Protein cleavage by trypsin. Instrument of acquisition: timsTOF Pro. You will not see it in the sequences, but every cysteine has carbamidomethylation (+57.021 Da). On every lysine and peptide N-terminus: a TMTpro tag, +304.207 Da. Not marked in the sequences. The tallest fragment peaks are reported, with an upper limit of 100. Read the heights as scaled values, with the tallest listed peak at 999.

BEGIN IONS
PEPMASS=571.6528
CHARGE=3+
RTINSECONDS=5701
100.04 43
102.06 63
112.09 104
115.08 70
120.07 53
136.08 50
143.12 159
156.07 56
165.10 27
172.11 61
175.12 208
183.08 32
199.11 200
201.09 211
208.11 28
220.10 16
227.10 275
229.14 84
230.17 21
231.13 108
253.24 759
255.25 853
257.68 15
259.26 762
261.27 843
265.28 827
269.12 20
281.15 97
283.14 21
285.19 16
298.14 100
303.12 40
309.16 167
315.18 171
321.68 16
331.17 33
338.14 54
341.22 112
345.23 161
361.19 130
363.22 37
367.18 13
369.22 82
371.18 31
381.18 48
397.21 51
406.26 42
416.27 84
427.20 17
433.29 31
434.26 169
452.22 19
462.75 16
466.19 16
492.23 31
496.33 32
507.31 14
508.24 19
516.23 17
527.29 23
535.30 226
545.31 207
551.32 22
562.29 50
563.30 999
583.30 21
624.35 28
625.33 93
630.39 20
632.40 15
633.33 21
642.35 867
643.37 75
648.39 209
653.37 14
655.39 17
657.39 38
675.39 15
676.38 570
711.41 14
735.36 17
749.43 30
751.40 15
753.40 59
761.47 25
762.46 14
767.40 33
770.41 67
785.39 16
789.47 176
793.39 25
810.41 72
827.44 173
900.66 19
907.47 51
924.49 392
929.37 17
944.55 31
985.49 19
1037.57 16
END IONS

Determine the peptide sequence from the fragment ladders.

Precursor at m/z 571.6528 and 3+, hence neutral mass 1711.937 Da.

The y ladder begins at 19.018 (water plus a proton) and is read from the C-terminus:
y1 175.12: +156.10 = R
y3 345.23: +170.11 = a gap that fits A + V, or G + L/I (order open)
y4 416.27: +71.04 = A
y5 545.31: +129.04 = E
y6 642.35: +97.04 = P
y7 770.41: +128.06 = Q
y8 827.44: +57.03 = G
y9 924.49: +97.05 = P
y10 1037.57: +113.08 = L/I
MH+ - last y ion: 675.37 = unidentified residues

b ions, from the N-terminus, starting at a proton (1.007):
b1 434.26: +433.25 = E with the terminal +304.21
b2 563.30: +129.04 = E
b3 676.38: +113.08 = L/I
b4 789.47: +113.09 = L/I

These singly charged ions give only part of the sequence: EELLPGQPEA[170.11]R. L = Leu or Ile.

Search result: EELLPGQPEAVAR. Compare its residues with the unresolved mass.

VA accounts for the 170.11 gap (calc. 170.106).
The whole peptide comes to 1711.943 Da, against 1711.937 measured.

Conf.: secure
Ions assigned:
* 112.09 = imm(R-NH3)
* 175.12 = y1
* 283.14 = internal PGQ
* 298.14 = internal PEA
* 321.68 = y6++
* 345.23 = y3
* 406.26 = a1
* 416.27 = y4
* 434.26 = b1
* 462.75 = y9++
* 527.29 = y5-H2O
* 535.30 = a2
* 545.31 = y5
* 563.30 = b2
* 624.35 = y6-H2O
* 625.33 = y6-NH3
* 642.35 = y6
* 648.39 = a3
* 676.38 = b3
* 753.40 = y7-NH3
* 761.47 = a4
* 770.41 = y7
* 789.47 = b4
* 810.41 = y8-NH3
* 827.44 = y8
* 907.47 = y9-NH3
* 924.49 = y9
* 1037.57 = y10